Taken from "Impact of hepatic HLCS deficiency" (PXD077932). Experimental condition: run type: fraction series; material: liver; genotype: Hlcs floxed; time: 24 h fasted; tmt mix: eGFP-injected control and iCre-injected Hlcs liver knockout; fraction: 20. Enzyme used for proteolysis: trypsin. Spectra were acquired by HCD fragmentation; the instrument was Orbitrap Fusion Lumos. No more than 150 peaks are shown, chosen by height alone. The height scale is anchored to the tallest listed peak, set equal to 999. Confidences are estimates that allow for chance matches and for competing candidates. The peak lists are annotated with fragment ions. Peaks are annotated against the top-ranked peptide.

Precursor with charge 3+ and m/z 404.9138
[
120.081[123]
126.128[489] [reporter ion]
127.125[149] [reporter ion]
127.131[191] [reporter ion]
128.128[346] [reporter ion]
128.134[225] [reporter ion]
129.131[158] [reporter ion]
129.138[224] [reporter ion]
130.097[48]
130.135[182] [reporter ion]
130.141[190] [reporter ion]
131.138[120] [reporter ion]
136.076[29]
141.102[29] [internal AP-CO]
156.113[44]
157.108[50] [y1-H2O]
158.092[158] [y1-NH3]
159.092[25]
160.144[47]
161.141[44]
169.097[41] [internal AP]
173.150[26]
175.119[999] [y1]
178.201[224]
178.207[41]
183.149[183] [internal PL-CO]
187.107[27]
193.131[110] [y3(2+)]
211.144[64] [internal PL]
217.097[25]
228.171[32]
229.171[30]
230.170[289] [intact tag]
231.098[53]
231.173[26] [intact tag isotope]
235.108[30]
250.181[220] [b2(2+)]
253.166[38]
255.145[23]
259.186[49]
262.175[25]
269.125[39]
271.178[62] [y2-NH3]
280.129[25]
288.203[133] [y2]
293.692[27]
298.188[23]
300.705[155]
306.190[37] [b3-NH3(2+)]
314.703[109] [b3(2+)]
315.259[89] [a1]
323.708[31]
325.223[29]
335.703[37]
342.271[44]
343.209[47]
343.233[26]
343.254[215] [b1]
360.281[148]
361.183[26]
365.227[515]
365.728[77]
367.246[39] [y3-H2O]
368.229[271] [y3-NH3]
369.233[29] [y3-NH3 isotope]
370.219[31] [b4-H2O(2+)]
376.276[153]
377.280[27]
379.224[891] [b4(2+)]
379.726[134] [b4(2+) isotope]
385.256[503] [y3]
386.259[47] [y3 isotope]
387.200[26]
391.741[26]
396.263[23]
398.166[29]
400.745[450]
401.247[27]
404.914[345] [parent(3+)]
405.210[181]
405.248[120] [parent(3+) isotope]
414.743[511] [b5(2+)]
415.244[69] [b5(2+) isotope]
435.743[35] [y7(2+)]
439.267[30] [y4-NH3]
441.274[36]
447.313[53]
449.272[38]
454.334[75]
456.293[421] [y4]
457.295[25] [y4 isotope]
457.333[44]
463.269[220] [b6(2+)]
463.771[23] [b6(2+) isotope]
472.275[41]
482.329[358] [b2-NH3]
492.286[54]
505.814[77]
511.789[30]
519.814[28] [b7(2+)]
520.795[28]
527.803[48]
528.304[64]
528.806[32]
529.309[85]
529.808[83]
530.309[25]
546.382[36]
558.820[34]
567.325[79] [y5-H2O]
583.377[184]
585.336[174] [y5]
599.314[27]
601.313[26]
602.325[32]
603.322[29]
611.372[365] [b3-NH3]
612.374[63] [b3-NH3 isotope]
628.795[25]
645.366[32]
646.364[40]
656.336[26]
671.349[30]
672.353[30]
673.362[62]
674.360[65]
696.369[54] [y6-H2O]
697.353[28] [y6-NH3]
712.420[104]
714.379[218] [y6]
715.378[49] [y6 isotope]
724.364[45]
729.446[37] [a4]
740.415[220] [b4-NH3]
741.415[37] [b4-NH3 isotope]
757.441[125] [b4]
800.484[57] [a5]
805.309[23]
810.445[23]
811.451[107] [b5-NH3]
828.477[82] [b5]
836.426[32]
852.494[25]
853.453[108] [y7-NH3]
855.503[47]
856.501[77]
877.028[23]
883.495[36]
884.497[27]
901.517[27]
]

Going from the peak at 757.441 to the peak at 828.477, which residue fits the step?
The spacing of 71.036 matches alanine (A), whose residue mass is 71.037.

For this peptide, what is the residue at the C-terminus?
R, arginine.

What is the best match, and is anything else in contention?
(tmt)-LREEAPLR [high, 99%]

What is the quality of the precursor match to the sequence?
The theoretical m/z is 404.9136, which gives an error of +0.5 ppm.

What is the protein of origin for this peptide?
LEM domain-containing protein 2 (Lemd2, Q6DVA0), residues 74 to 81.